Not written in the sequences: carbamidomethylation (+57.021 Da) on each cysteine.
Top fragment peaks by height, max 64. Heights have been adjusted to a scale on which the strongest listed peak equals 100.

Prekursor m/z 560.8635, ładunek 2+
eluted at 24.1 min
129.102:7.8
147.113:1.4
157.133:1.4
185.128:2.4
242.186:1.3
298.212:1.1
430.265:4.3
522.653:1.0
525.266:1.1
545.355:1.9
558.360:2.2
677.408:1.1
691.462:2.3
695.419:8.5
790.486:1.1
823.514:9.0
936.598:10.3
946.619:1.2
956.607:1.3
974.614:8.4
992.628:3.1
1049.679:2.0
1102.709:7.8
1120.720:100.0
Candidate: ALIKHKPSVK
Match probability: 99%
Could also be: -
Error: -0.3 ppm | Explained intensity: 92% | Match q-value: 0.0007 | Species: Homo sapiens
Annotation: 129.102 = y1-H2O, 147.113 = y1, 157.133 = a2, 185.128 = b2, 298.212 = b3, 430.265 = y4, 545.355 = b5-H2O, 558.360 = y5, 677.408 = y6-H2O, 691.462 = b6, 695.419 = y6, 823.514 = y7, 936.598 = y8, 946.619 = a9, 956.607 = b9-H2O, 974.614 = b9, 1049.679 = y9, 1120.720 = prec

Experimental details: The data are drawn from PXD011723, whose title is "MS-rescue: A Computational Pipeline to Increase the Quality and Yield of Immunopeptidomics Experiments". This one is from Homo sapiens. No protease step here; the peptides were measured undigested. These spectra were measured on Orbitrap Fusion Lumos.